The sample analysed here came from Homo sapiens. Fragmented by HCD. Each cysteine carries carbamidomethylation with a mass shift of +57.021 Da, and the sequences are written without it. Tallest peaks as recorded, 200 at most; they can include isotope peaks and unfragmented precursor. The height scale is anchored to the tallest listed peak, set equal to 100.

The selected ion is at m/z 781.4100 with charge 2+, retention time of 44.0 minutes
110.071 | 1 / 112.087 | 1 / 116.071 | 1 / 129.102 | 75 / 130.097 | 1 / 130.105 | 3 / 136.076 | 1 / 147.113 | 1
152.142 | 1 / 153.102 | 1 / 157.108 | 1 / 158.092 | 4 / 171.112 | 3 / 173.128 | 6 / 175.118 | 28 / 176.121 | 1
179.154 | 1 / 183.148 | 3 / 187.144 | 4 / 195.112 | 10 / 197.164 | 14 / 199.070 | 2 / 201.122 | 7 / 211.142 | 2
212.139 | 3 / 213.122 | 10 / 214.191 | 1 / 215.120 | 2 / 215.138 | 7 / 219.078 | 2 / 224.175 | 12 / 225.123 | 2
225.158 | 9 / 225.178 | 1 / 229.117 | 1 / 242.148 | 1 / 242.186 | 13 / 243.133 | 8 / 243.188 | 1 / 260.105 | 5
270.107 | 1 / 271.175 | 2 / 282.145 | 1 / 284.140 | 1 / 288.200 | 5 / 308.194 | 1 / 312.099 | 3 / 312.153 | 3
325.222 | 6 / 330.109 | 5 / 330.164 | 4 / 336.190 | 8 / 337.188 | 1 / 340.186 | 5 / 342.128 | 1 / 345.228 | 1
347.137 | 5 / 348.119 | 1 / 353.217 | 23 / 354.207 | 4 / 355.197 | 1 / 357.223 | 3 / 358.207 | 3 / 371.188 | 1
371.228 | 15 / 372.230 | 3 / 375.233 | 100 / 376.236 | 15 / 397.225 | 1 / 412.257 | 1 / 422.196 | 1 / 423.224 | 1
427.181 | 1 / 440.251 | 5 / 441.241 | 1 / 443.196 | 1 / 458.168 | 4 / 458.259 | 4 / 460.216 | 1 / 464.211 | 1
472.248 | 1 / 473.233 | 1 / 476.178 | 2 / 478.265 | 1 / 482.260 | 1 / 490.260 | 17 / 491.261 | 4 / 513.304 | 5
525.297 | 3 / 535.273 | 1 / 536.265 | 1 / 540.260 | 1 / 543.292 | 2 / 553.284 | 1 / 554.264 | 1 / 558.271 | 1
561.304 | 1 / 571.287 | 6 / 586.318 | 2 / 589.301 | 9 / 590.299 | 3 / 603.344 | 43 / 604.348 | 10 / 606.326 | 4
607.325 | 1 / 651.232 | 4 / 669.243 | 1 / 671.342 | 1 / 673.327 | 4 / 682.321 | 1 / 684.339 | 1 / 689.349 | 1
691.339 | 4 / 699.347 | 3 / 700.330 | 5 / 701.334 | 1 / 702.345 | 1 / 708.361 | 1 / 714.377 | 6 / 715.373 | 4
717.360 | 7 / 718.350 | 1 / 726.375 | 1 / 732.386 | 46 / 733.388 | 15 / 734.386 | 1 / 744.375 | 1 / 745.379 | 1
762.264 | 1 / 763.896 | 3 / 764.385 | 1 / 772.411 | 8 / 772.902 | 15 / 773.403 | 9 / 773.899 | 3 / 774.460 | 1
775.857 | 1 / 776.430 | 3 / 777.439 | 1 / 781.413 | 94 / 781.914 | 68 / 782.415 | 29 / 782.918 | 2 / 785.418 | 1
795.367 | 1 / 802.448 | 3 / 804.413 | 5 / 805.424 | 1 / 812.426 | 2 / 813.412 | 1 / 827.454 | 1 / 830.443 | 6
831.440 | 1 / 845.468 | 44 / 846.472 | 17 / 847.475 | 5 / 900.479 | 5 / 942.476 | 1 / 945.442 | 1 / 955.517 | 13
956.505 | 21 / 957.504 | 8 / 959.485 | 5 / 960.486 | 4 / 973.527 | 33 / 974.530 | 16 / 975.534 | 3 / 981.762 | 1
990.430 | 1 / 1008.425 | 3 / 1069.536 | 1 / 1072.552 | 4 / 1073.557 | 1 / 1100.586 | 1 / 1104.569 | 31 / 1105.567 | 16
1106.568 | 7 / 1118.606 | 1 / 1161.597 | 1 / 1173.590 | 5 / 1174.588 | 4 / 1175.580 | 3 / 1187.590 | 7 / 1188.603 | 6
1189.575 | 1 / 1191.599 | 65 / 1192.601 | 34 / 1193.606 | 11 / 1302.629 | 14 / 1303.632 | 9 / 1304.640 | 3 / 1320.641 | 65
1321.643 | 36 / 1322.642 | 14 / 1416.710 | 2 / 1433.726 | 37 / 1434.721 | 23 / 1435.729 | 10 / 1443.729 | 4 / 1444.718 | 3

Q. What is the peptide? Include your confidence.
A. KLESMQLELDSLR
Conf.: confident

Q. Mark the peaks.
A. 175.12 [y1], 288.20 [y2], 375.23 [y3], 490.26 [y4], 603.34 [y5], 732.39 [y6], 845.47 [y7], 973.53 [y8], 1104.57 [y9], 1191.60 [y10], 1320.64 [y11], 1433.73 [y12], 242.19 [b2], 371.23 [b3], 458.26 [b4], 589.30 [b5], 717.36 [b6], 830.44 [b7], 959.49 [b8], 1187.59 [b10], 157.11 [y1-H2O], 158.09 [y1-NH3], 271.18 [y2-NH3], 357.22 [y3-H2O], 358.21 [y3-NH3], 472.25 [y4-H2O], 473.23 [y4-NH3], 586.32 [y5-NH3], 714.38 [y6-H2O], 827.45 [y7-H2O], 955.52 [y8-H2O], 956.51 [y8-NH3], 478.27 [y8-H2O++], 1173.59 [y10-H2O], 1302.63 [y11-H2O], 1416.71 [y12-NH3], 708.36 [y12-H2O++], 224.18 [b2-H2O], 225.16 [b2-NH3], 353.22 [b3-H2O], 440.25 [b4-H2O], 571.29 [b5-H2O], 699.35 [b6-H2O], 700.33 [b6-NH3], 812.43 [b7-H2O], 813.41 [b7-NH3], 214.19 [a2], 561.30 [a5], 802.45 [a7], 772.41 [precursor-H2O++], 772.90 [precursor-NH3++], 781.41 [precursor++], 173.13 [internal SL-CO], 201.12 [internal SL], 215.14 [internal LE-CO], 219.08 [internal SM], 225.12 [internal LE-H2O], 229.12 [internal LD], 242.15 [internal QL], 243.13 [internal LE], 260.11 [internal MQ], 312.15 [internal LES-H2O], 330.11 [internal ESM-H2O], 330.16 [internal LES], 347.14 [internal SMQ], 348.12 [internal ESM], 476.18 [internal ESMQ], 112.09 [immonium R-NH3], 176.12 [y1 isotope], 225.18 [b2-H2O isotope], 243.19 [b2 isotope], 372.23 [b3 isotope], 376.24 [y3 isotope], 491.26 [y4 isotope], 590.30 [b5 isotope], 604.35 [y5 isotope], 701.33 [b6-NH3 isotope], 733.39 [y6 isotope], 734.39 [y6 2nd isotope], 773.40 [precursor-NH3++ isotope], 773.90 [precursor-NH3++ 2nd isotope], 781.91 [precursor++ isotope], 782.42 [precursor++ 2nd isotope], 782.92 [precursor++ 3rd isotope], 831.44 [b7 isotope], 846.47 [y7 isotope], 847.48 [y7 2nd isotope], 957.50 [y8-NH3 isotope], 960.49 [b8 isotope], 974.53 [y8 isotope], 975.53 [y8 2nd isotope], 1105.57 [y9 isotope], 1106.57 [y9 2nd isotope], 1174.59 [y10-H2O isotope], 1188.60 [b10 isotope], 1192.60 [y10 isotope], 1193.61 [y10 2nd isotope], 1303.63 [y11-H2O isotope], 1304.64 [y11-H2O 2nd isotope], 1321.64 [y11 isotope], 1322.64 [y11 2nd isotope], 1434.72 [y12 isotope], 1435.73 [y12 2nd isotope]

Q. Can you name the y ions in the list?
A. y1, y2, y3, y4, y5, y6, y7, y8, y9, y10, y11 and y12.

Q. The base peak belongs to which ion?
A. m/z 375.233 is due to y3, that is, the last 3 residues (SLR), charge 1+.

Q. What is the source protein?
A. Coiled-coil domain-containing protein 183 (CCDC183, Q5T5S1), residues 120 to 132.

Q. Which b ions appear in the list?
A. b2, b3, b4, b5, b6, b7, b8 and b10.